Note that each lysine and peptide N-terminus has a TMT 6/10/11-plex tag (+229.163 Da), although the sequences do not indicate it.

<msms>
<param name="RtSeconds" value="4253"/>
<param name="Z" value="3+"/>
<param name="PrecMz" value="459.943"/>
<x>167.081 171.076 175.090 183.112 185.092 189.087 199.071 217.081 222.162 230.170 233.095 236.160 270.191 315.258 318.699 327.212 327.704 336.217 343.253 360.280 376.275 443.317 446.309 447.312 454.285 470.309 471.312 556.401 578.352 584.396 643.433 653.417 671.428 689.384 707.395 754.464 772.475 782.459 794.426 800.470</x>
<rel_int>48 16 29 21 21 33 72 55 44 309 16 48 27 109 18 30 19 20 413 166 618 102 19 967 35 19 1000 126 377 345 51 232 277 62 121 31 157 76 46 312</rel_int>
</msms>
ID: LQLSEMAK [very strong]
PTMs: only the fixed ones | Monoisotopic mass: 1376.8103 Da | Bond coverage: 7 of 7 | Source protein: Calbindin-32 (Cbp53E, P41044) | Protein's organism: Drosophila melanogaster | Precursor neutral mass: 1376.807 Da
Peaks accounted for: 376.275 (y1), 447.312 (y2), 578.352 (y3), 707.395 (y4), 794.426 (y5), 343.253 (b1), 471.312 (b2), 584.396 (b3), 671.428 (b4), 800.470 (b5), 689.384 (y4-H2O), 454.285 (b2-NH3), 653.417 (b4-H2O), 782.459 (b5-H2O), 315.258 (a1), 443.317 (a2), 556.401 (a3), 643.433 (a4), 772.475 (a5), 189.087 (internal SE-CO), 199.071 (internal SE-H2O), 217.081 (internal SE), 230.170 (whole tag)

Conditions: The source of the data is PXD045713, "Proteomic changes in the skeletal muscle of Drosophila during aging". Organism(s): Drosophila melanogaster. Sample conditions: run type: fraction series; strain: w1118; material: thorax (skeletal muscle), male; mixed conditions: age 1 week and 8 weeks; fraction: 1. Proteins were digested with trypsin. The measurements used Orbitrap Fusion as the mass spectrometer and HCD for fragmentation.